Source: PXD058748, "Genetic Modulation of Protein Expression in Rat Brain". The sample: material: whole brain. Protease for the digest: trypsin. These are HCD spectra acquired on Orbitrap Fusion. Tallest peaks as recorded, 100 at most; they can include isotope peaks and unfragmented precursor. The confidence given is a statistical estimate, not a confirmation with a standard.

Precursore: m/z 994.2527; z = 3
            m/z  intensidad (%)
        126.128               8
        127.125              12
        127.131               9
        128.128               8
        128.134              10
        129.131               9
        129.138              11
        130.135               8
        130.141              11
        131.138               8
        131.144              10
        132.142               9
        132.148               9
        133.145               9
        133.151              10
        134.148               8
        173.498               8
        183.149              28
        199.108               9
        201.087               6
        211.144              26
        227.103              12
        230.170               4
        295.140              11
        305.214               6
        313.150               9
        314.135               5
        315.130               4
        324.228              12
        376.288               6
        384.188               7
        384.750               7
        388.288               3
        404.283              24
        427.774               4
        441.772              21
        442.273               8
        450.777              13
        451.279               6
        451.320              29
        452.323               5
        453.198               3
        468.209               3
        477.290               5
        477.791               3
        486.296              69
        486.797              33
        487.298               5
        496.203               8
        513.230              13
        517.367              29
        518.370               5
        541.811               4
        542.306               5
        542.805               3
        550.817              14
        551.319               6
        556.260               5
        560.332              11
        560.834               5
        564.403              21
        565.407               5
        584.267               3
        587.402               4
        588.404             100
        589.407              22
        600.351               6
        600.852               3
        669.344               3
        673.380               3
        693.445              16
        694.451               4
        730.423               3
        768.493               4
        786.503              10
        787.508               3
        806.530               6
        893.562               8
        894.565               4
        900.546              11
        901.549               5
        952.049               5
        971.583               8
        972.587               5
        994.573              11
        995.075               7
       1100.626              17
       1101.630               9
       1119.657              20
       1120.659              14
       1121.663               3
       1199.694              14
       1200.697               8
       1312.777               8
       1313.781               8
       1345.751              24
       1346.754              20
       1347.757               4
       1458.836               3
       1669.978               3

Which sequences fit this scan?
[TMTpro]-VIAPTNAEVLPILPEPESLELK[TMTpro]
Confidence: confident, 99%

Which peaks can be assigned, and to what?
b3+ (588.404), y1+ (451.320), b2+ (517.367), internal LP-CO (183.149), internal LP (211.144), y9+ (1345.751), b1+ (404.283), b3+ iso1 (589.407), y2+ (564.403), y7+ (1119.657), y9+ iso1 (1346.754), b8+ (1100.626), y3+ (693.445), b9+ (1199.694), y7+ iso1 (1120.659), internal PTNAE (513.230), internal PE (227.103), internal LPI (324.228), reporter ion (127.125), reporter ion (129.138), y7++ (560.332), internal PTN-H2O (295.140), b6+ (900.546), reporter ion (130.141), b5+ (786.503), reporter ion (131.144), reporter ion (128.134), reporter ion (133.151), reporter ion (132.142), b8+ iso1 (1101.630), reporter ion (127.131), reporter ion (132.148), internal PT (199.108), reporter ion (133.145), reporter ion (129.131), internal PTN (313.150), b7+ (971.583), b10+ (1312.777), reporter ion (130.135), reporter ion (131.138), y5+ (893.562), b10+ iso1 (1313.781), reporter ion (134.148), reporter ion (126.128), b9+ iso1 (1200.697), reporter ion (128.128), internal APTN (384.188), a1+ (376.288), internal AE (201.087), cleaved tag (305.214), y4+ (806.530), y2+ iso1 (565.407), b6+ iso1 (901.549), b2+ iso1 (518.370), internal PES (314.135), y1+ iso1 (452.323), internal PESLE (556.260), b7+ iso1 (972.587), y7++ iso1 (560.834), internal NAE (315.130), b5-H2O+ (768.493), y5+ iso1 (894.565), y9+ iso2 (1347.757), y3+ iso1 (694.451), b5+ iso1 (787.508), internal PEPE (453.198), y10+ (1458.836), y7+ iso2 (1121.663), internal PESLEL (669.344), y9++ (673.380)

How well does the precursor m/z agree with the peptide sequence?
Referenced to the computed m/z of 994.2537, the error is -1.0 ppm.